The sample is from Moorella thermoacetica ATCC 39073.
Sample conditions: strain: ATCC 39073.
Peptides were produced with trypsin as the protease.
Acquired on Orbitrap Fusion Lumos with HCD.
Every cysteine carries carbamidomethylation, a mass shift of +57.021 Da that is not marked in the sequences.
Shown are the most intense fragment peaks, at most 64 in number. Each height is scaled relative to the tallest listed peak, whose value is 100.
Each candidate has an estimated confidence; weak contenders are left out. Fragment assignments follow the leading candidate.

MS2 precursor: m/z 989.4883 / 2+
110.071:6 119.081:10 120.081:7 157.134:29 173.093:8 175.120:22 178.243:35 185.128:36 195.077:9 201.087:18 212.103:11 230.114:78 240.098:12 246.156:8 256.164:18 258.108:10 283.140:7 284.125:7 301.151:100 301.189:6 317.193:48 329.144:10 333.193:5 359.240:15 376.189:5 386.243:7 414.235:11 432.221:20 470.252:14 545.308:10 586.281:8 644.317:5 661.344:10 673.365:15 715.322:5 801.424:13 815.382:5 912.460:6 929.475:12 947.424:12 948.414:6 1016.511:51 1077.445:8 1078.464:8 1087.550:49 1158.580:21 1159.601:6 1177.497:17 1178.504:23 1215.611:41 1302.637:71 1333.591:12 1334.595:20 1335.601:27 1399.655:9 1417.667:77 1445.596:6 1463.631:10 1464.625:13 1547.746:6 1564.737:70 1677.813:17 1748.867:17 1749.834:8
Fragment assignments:
ion	m/z
y1 +R	175.120
y2 +A	246.156
y3 +A	317.193
y4 +D	432.221
y5 +L	545.308
y6 +Q	673.365
y7 +Q	801.424
y8 +Q	929.475
y9 +S	1016.511
y10 +A	1087.550
y11 +A	1158.580
y12 +G	1215.611
y13 +S	1302.637
y14 +D	1417.667
y15 +F	1564.737
y16 +L	1677.813
y17 +A	1748.867
b2 +TQ	230.114
b3 +A	301.151
b4 +L	414.235
y8-NH3	912.460
y14-H2O	1399.655
b2-H2O	212.103
b3-H2O	283.140
b3-NH3	284.125
a4	386.243
int. AL-CO	157.134
int. AL	185.128
int. DAA	258.108
int. LFD	376.189
immonium F	120.081
Peptide call: TQALFDSGAASQQQLDAAR
Posterior probability: 0.99
Could also be: none in contention
Elemental formula: C82H132N26O31; Theoretical neutral mass: 1976.9552 Da; Error: +3.5 ppm; Matched intensity: 70%; Backbone bonds with an ion: 17 of 18; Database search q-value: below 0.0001; Residues whose order the peaks leave open: T1-Q2